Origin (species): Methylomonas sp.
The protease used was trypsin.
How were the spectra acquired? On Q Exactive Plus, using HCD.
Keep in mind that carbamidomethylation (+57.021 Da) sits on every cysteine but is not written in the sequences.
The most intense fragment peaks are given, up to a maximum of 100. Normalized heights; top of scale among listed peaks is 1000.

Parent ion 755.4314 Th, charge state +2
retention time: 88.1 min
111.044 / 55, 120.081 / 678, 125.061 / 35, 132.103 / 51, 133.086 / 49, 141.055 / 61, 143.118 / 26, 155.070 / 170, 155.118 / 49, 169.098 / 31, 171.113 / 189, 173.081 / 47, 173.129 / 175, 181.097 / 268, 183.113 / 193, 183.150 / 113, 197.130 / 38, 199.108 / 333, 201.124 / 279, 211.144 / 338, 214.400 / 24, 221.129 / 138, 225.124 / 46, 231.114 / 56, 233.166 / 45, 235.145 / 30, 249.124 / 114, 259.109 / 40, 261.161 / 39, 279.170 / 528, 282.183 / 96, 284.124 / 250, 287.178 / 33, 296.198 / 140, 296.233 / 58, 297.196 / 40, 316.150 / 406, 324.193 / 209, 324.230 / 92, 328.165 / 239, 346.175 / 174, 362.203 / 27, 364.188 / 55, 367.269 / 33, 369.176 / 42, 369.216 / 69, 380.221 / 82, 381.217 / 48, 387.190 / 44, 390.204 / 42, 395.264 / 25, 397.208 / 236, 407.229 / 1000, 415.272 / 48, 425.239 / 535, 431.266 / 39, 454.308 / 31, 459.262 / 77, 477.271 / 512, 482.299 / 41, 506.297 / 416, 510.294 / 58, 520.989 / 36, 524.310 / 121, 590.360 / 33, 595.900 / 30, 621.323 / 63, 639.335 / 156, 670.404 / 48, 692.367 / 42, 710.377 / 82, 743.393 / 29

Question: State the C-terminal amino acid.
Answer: Leucine or isoleucine (L/I)

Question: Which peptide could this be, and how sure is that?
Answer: [Gln->pyro-Glu]-QLVTVDAPLIPTFI (99%)

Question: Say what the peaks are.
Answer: y1 at 132.103; y2 at 279.170; y3 at 380.221; y4 at 477.271; y5 at 590.360; b2 at 225.124; b3 at 324.193; b4 at 425.239; b5 at 524.310; b6 at 639.335; b7 at 710.377; y2-H2O at 261.161; y3-H2O at 362.203; y4-H2O at 459.262; b4-H2O at 407.229; b5-H2O at 506.297; b6-H2O at 621.323; b7-H2O at 692.367; a2 at 197.130; a3 at 296.198; AP internal at 169.098; PT-CO internal at 171.113; VT-CO internal at 173.129; PT-H2O internal at 181.097; VT-H2O internal at 183.113; PL-CO internal at 183.150; PT internal at 199.108; VT internal at 201.124; PL internal at 211.144; TF-CO internal at 221.129; TF-H2O internal at 231.114; TF internal at 249.124; APL internal at 282.183; DAP internal at 284.124; TVD internal at 316.150; PLI internal at 324.230; PTF-H2O internal at 328.165; PTF internal at 346.175; TVDA internal at 387.190; APLI internal at 395.264; DAPL internal at 397.208; imm(F) at 120.081